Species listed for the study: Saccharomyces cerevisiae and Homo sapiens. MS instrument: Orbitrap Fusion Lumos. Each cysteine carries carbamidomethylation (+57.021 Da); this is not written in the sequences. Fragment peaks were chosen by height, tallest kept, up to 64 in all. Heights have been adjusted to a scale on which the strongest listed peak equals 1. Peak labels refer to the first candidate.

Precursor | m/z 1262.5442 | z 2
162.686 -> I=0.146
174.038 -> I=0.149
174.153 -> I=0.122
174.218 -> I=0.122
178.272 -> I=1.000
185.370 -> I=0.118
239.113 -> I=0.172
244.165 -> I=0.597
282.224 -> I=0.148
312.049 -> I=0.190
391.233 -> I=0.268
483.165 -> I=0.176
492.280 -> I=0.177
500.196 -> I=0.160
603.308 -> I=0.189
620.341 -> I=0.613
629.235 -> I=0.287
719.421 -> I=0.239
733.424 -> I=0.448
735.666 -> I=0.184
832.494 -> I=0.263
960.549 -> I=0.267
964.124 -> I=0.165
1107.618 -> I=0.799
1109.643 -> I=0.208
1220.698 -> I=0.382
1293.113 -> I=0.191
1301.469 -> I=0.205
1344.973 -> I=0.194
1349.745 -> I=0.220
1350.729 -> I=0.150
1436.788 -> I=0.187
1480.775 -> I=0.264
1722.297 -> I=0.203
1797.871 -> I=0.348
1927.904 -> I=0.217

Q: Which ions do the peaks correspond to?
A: y9+ (1107.618), y5+ (620.341), y2+ (244.165), y6+ (733.424), y10+ (1220.698), y15+ (1797.871), b7-H3PO4+ (629.235), y3+ (391.233), y8+ (960.549), y12+ (1480.775), y7+ (832.494), y11+ (1349.745), y5-NH3+ (603.308), y4+ (492.280), b6-H3PO4+ (500.196), y11+ iso1 (1350.729)

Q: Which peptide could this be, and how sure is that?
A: GGS(+79.97)MGQEDSDMEIFQVIQTFPK (98%)

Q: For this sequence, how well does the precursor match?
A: The calculated m/z equals 1262.5422; accordingly, the error equals +1.6 ppm.

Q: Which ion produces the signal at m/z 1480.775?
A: The identity of the m/z 1480.775 peak is y12+: the last 12 residues (MEIFQVIQTFPK), charge 1+.